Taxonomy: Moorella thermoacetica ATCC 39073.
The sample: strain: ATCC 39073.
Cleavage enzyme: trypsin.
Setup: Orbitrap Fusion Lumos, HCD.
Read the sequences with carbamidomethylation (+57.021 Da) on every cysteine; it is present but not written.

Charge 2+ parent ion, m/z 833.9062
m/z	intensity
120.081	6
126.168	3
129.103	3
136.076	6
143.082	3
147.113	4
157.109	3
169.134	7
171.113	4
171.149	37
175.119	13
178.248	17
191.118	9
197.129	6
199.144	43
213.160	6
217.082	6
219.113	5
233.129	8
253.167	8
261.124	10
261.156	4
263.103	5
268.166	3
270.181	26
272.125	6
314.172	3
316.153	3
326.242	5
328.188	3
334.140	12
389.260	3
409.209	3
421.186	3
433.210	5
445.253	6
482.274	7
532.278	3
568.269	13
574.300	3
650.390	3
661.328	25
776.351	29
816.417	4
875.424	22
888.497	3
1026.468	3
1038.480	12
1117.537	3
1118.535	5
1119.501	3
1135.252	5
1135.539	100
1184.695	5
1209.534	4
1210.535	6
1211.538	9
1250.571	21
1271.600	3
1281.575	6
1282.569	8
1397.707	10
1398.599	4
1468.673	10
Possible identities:
#1 VVAFDPYVDSEQAAR (confident, 99%)
Elemental formula: C74H111N19O25
Mass error: -1.2 ppm
Bonds covered: 11 of 14
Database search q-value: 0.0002
Neutral mass: 1665.798 Da
Peak identities:
120.081	6	imm. F
126.168	3	?
129.103	3	?
136.076	6	imm. Y
143.082	3	internal AA
147.113	4	?
157.109	3	y1-18
169.134	7	?
171.113	4	internal VA
171.149	37	a2
175.119	13	y1
178.248	17	?
191.118	9	internal AF-28
197.129	6	?
199.144	43	b2
213.160	6	?
217.082	6	internal SE
219.113	5	internal AF
233.129	8	internal PY-28
253.167	8	?
261.124	10	internal PY
261.156	4	?
263.103	5	internal FD
268.166	3	?
270.181	26	b3
272.125	6	?
314.172	3	?
316.153	3	?
326.242	5	?
328.188	3	?
334.140	12	internal AFD
389.260	3	?
409.209	3	?
421.186	3	?
433.210	5	internal VAFD
445.253	6	y4
482.274	7	?
532.278	3	b5
568.269	13	y10^2
574.300	3	y5
650.390	3	?
661.328	25	y6
776.351	29	y7
816.417	4	?
875.424	22	y8
888.497	3	?
1026.468	3	?
1038.480	12	y9
1117.537	3	y10-18
1118.535	5	?
1119.501	3	?
1135.252	5	?
1135.539	100	y10
1184.695	5	?
1209.534	4	?
1210.535	6	?
1211.538	9	?
1250.571	21	y11
1271.600	3	?
1281.575	6	?
1282.569	8	?
1397.707	10	?
1398.599	4	?
1468.673	10	y13